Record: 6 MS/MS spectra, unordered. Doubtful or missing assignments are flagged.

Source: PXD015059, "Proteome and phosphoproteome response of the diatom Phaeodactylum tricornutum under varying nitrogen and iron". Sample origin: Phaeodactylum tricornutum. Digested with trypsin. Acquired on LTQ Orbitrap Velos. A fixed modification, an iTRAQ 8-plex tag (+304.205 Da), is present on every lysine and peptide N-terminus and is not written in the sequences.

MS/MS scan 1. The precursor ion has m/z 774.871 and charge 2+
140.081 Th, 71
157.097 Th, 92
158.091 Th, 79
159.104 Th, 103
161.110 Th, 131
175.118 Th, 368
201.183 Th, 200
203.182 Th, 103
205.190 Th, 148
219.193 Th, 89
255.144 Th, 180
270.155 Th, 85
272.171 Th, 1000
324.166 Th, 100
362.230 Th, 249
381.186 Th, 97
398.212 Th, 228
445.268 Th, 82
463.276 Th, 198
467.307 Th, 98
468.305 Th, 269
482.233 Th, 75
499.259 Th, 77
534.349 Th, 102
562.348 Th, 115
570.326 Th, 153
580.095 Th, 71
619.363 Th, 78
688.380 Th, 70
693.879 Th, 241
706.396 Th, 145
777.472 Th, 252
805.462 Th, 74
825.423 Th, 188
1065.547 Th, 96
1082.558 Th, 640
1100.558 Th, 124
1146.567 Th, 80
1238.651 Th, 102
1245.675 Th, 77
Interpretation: GTVGSVM(ox)TGS(ph)PR (very strong, 98%)
PTMs: oxidation on M7 and phosphorylation on S10 | Bond coverage: 8 of 11
Peak annotations:
140.081 Th, 71 <none>
157.097 Th, 92 <internal VG>
158.091 Th, 79 <y1-NH3>
159.104 Th, 103 <none>
161.110 Th, 131 <none>
175.118 Th, 368 <y1>
201.183 Th, 200 <none>
203.182 Th, 103 <none>
205.190 Th, 148 <none>
219.193 Th, 89 <none>
255.144 Th, 180 <y2-NH3>
270.155 Th, 85 <none>
272.171 Th, 1000 <y2>
324.166 Th, 100 <none>
362.230 Th, 249 <b1>
381.186 Th, 97 <none>
398.212 Th, 228 <y4-H3PO4>
445.268 Th, 82 <b2-H2O>
463.276 Th, 198 <b2>
467.307 Th, 98 <none>
468.305 Th, 269 <none>
482.233 Th, 75 <none>
499.259 Th, 77 <y5-H3PO4>
534.349 Th, 102 <a3>
562.348 Th, 115 <b3>
570.326 Th, 153 <none>
580.095 Th, 71 <none>
619.363 Th, 78 <b4>
688.380 Th, 70 <b5-H2O>
693.879 Th, 241 <none>
706.396 Th, 145 <b5>
777.472 Th, 252 <a6>
805.462 Th, 74 <b6>
825.423 Th, 188 <none>
1065.547 Th, 96 <none>
1082.558 Th, 640 <none>
1100.558 Th, 124 <none>
1146.567 Th, 80 <none>
1238.651 Th, 102 <none>
1245.675 Th, 77 <none>

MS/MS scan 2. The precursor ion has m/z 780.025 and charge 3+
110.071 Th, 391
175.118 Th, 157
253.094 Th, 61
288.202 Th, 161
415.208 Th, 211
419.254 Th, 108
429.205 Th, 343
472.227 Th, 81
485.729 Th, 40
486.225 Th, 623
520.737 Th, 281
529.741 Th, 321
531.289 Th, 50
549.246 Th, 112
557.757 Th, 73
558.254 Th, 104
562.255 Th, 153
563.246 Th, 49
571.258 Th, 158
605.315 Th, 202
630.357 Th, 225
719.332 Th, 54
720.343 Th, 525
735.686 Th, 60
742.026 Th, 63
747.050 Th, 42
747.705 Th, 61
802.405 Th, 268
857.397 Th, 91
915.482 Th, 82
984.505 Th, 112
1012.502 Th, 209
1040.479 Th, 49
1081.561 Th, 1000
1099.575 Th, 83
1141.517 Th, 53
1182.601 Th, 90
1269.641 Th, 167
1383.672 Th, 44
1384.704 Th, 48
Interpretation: NADDHNST(ph)PSIGDVNELR (moderate, 70%) or NADDHNSTPS(ph)IGDVNELR (very weak, 20%) or NADDHNS(ph)TPSIGDVNELR (very weak, 5%)
Same sequence; the site is what is uncertain.
Peak annotations for the first candidate:
110.071 Th, 391 <imm H>
175.118 Th, 157 <y1>
253.094 Th, 61 <internal DH>
288.202 Th, 161 <y2>
415.208 Th, 211 <none>
419.254 Th, 108 <b1>
429.205 Th, 343 <b5²⁺>
472.227 Th, 81 <none>
485.729 Th, 40 <none>
486.225 Th, 623 <b6²⁺>
520.737 Th, 281 <b7-H2O²⁺>
529.741 Th, 321 <b7²⁺>
531.289 Th, 50 <y4>
549.246 Th, 112 <none>
557.757 Th, 73 <none>
558.254 Th, 104 <none>
562.255 Th, 153 <none>
563.246 Th, 49 <none>
571.258 Th, 158 <b8-H3PO4²⁺>
605.315 Th, 202 <b3>
630.357 Th, 225 <y5>
719.332 Th, 54 <none>
720.343 Th, 525 <b4>
735.686 Th, 60 <none>
742.026 Th, 63 <none>
747.050 Th, 42 <none>
747.705 Th, 61 <none>
802.405 Th, 268 <y7>
857.397 Th, 91 <b5>
915.482 Th, 82 <y8>
984.505 Th, 112 <y9-H2O>
1012.502 Th, 209 <none>
1040.479 Th, 49 <b7-H2O>
1081.561 Th, 1000 <y10-H2O>
1099.575 Th, 83 <y10>
1141.517 Th, 53 <b8-H3PO4>
1182.601 Th, 90 <y11-H3PO4>
1269.641 Th, 167 <y12-H3PO4>
1383.672 Th, 44 <y13-H3PO4>
1384.704 Th, 48 <none>

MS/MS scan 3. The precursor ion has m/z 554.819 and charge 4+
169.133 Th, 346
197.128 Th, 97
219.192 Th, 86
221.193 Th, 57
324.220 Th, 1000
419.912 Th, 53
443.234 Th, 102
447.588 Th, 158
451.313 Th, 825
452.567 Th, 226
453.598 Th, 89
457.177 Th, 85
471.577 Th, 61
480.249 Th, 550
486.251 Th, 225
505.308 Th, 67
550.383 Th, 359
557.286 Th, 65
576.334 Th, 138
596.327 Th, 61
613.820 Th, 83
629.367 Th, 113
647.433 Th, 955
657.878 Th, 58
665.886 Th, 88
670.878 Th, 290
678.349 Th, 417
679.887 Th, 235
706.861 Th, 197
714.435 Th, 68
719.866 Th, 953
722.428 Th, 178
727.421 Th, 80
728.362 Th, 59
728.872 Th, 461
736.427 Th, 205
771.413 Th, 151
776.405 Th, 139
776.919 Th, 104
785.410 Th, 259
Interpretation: RDTRIS(ph)IETLPVK (strong, 85%) or RDT(ph)RISIETLPVK (very weak, 15%)
Same sequence; the site is what is uncertain.
PTMs: phosphorylation on S6 | Bond coverage: 8 of 12
Peak annotations for the first candidate:
169.133 Th, 346 <internal PV-CO>
197.128 Th, 97 <internal PV>
219.192 Th, 86 <none>
221.193 Th, 57 <none>
324.220 Th, 1000 <y3²⁺>
419.912 Th, 53 <none>
443.234 Th, 102 <none>
447.588 Th, 158 <none>
451.313 Th, 825 <y1>
452.567 Th, 226 <b8³⁺>
453.598 Th, 89 <none>
457.177 Th, 85 <none>
471.577 Th, 61 <none>
480.249 Th, 550 <none>
486.251 Th, 225 <b9³⁺>
505.308 Th, 67 <none>
550.383 Th, 359 <y2>
557.286 Th, 65 <b6²⁺>
576.334 Th, 138 <b2>
596.327 Th, 61 <none>
613.820 Th, 83 <b7²⁺>
629.367 Th, 113 <b8-H3PO4²⁺>
647.433 Th, 955 <y3>
657.878 Th, 58 <none>
665.886 Th, 88 <none>
670.878 Th, 290 <none>
678.349 Th, 417 <b8²⁺>
679.887 Th, 235 <b9-H3PO4²⁺>
706.861 Th, 197 <none>
714.435 Th, 68 <none>
719.866 Th, 953 <b9-H2O²⁺>
722.428 Th, 178 <none>
727.421 Th, 80 <none>
728.362 Th, 59 <none>
728.872 Th, 461 <b9²⁺>
736.427 Th, 205 <b10-H3PO4²⁺>
771.413 Th, 151 <none>
776.405 Th, 139 <b10-H2O²⁺>
776.919 Th, 104 <none>
785.410 Th, 259 <b10²⁺>

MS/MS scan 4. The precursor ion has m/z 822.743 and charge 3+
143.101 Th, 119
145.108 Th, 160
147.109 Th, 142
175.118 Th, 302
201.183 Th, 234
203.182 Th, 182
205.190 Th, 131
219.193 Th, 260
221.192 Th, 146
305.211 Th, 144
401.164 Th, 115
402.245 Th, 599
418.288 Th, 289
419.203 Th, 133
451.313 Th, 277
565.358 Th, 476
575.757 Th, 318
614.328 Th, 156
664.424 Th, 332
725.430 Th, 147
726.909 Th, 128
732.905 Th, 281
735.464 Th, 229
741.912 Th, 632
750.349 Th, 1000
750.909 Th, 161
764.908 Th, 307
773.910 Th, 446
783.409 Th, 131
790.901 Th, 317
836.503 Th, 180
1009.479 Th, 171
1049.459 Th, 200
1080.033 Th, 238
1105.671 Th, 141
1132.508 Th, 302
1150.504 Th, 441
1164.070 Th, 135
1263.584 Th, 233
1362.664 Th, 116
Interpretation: DNTDPSDTIVS(ph)TTAVNK (moderate, 70%) or DNTDPSDTIVST(ph)TAVNK (very weak, 25%)
Same sequence; the site is what is uncertain.
Peak annotations for the first candidate:
143.101 Th, 119 <none>
145.108 Th, 160 <none>
147.109 Th, 142 <none>
175.118 Th, 302 <none>
201.183 Th, 234 <none>
203.182 Th, 182 <none>
205.190 Th, 131 <none>
219.193 Th, 260 <none>
221.192 Th, 146 <none>
305.211 Th, 144 <whole tag>
401.164 Th, 115 <internal TDPS>
402.245 Th, 599 <none>
418.288 Th, 289 <none>
419.203 Th, 133 <none>
451.313 Th, 277 <y1>
565.358 Th, 476 <y2>
575.757 Th, 318 <none>
614.328 Th, 156 <none>
664.424 Th, 332 <y3>
725.430 Th, 147 <none>
726.909 Th, 128 <none>
732.905 Th, 281 <none>
735.464 Th, 229 <y4>
741.912 Th, 632 <none>
750.349 Th, 1000 <b4>
750.909 Th, 161 <none>
764.908 Th, 307 <none>
773.910 Th, 446 <none>
783.409 Th, 131 <none>
790.901 Th, 317 <none>
836.503 Th, 180 <y5>
1009.479 Th, 171 <none>
1049.459 Th, 200 <b7>
1080.033 Th, 238 <none>
1105.671 Th, 141 <none>
1132.508 Th, 302 <b8-H2O>
1150.504 Th, 441 <b8>
1164.070 Th, 135 <none>
1263.584 Th, 233 <b9>
1362.664 Th, 116 <b10>

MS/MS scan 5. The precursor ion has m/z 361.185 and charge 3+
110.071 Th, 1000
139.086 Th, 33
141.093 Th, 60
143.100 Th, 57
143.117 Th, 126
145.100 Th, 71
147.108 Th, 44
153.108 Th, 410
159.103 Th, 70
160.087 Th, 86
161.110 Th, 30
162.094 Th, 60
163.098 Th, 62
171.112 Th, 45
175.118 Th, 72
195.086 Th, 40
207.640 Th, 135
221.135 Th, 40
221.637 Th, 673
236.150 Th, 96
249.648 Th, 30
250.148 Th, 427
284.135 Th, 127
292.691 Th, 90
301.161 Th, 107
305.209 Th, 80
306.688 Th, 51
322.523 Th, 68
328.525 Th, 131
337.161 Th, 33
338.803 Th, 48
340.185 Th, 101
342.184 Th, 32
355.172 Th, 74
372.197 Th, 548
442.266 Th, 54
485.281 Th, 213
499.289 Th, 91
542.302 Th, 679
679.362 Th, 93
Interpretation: HGLAGS(ph)R (strong, 95%)
PTMs: phosphorylation on S6 | Bond coverage: 4 of 6
Peak annotations:
110.071 Th, 1000 <imm H>
139.086 Th, 33 <none>
141.093 Th, 60 <none>
143.100 Th, 57 <none>
143.117 Th, 126 <internal GL-CO>
145.100 Th, 71 <none>
147.108 Th, 44 <none>
153.108 Th, 410 <none>
159.103 Th, 70 <none>
160.087 Th, 86 <none>
161.110 Th, 30 <none>
162.094 Th, 60 <none>
163.098 Th, 62 <none>
171.112 Th, 45 <internal GL>
175.118 Th, 72 <y1>
195.086 Th, 40 <none>
207.640 Th, 135 <none>
221.135 Th, 40 <none>
221.637 Th, 673 <b1²⁺>
236.150 Th, 96 <none>
249.648 Th, 30 <none>
250.148 Th, 427 <b2²⁺>
284.135 Th, 127 <none>
292.691 Th, 90 <none>
301.161 Th, 107 <y3-H3PO4>
305.209 Th, 80 <whole tag>
306.688 Th, 51 <b3²⁺>
322.523 Th, 68 <none>
328.525 Th, 131 <p-H3PO4³⁺>
337.161 Th, 33 <none>
338.803 Th, 48 <none>
340.185 Th, 101 <none>
342.184 Th, 32 <none>
355.172 Th, 74 <none>
372.197 Th, 548 <y4-H3PO4>
442.266 Th, 54 <b1>
485.281 Th, 213 <y5-H3PO4>
499.289 Th, 91 <b2>
542.302 Th, 679 <y6-H3PO4>
679.362 Th, 93 <none>

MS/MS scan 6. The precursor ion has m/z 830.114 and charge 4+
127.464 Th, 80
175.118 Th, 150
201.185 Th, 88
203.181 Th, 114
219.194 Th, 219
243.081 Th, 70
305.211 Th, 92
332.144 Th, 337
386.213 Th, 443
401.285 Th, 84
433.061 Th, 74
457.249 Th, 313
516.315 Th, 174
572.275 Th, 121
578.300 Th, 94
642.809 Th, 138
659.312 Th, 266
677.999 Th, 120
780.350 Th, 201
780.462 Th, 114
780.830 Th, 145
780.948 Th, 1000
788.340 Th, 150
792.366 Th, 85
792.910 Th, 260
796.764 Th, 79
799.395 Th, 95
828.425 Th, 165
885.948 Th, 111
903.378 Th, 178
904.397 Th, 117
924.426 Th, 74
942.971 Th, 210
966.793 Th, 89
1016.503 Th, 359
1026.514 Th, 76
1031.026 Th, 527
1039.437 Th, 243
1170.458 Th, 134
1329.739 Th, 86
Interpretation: ASDSSGDDIKADNFSS(ph)EDESDAPGGR (moderate, 65%) or ASDSSGDDIKADNFS(ph)SEDESDAPGGR (very weak, 35%)
Same sequence; the site is what is uncertain.
Peak annotations for the first candidate:
127.464 Th, 80 <none>
175.118 Th, 150 <y1>
201.185 Th, 88 <none>
203.181 Th, 114 <none>
219.194 Th, 219 <none>
243.081 Th, 70 <none>
305.211 Th, 92 <whole tag>
332.144 Th, 337 <none>
386.213 Th, 443 <y4>
401.285 Th, 84 <none>
433.061 Th, 74 <none>
457.249 Th, 313 <y5>
516.315 Th, 174 <none>
572.275 Th, 121 <y6>
578.300 Th, 94 <b3>
642.809 Th, 138 <none>
659.312 Th, 266 <y7>
677.999 Th, 120 <none>
780.350 Th, 201 <none>
780.462 Th, 114 <none>
780.830 Th, 145 <none>
780.948 Th, 1000 <none>
788.340 Th, 150 <y8>
792.366 Th, 85 <none>
792.910 Th, 260 <b10²⁺>
796.764 Th, 79 <none>
799.395 Th, 95 <none>
828.425 Th, 165 <b11²⁺>
885.948 Th, 111 <b12²⁺>
903.378 Th, 178 <y9>
904.397 Th, 117 <none>
924.426 Th, 74 <b7>
942.971 Th, 210 <b13²⁺>
966.793 Th, 89 <none>
1016.503 Th, 359 <b14²⁺>
1026.514 Th, 76 <none>
1031.026 Th, 527 <none>
1039.437 Th, 243 <b8>
1170.458 Th, 134 <none>
1329.739 Th, 86 <none>